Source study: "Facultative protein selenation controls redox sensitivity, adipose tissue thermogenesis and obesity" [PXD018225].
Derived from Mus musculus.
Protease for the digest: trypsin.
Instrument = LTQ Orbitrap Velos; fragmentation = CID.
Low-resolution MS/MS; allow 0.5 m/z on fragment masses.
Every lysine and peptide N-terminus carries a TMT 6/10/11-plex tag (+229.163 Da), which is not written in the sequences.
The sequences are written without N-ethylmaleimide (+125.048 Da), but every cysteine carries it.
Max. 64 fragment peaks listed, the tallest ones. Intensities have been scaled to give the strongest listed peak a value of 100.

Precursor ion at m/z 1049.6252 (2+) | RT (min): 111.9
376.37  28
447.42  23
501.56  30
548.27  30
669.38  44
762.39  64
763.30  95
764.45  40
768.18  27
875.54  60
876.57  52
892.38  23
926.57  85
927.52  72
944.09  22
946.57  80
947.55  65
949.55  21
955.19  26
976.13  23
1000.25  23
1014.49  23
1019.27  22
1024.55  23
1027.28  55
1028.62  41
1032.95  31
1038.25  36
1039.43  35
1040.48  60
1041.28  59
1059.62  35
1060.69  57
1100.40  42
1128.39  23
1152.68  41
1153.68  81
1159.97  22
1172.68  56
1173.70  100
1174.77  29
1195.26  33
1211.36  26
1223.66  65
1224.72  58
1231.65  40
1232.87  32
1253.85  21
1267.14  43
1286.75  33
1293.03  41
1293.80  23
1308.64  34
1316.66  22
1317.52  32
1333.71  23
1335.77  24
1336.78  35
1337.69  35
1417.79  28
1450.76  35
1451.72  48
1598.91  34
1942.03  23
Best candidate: SALFNLALLYSQTAK, near certain
Formula: C92[13C]8H162N20[15N]2O26; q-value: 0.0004; From protein: Protein O-mannosyl-transferase TMTC3 (Tmtc3, Q8BRH0); Residues: 708-722; Measured neutral mass: 2097.236 Da; Residues whose order the peaks leave open: S1-F4, S11-Q12
Annotated peaks:
376.37	y1
447.42	y2
548.27	y3
763.30	y5
926.57	y6
1152.68	y8
1223.66	y9
1336.78	y10
669.38	y10(2+)
1450.76	y11
762.39	b5
875.54	b6
946.57	b7
1059.62	b8
1172.68	b9
1335.77	b10
1040.48	prec-H2O(2+)
764.45	y5 M+1
1224.72	y9 M+1
1337.69	y10 M+1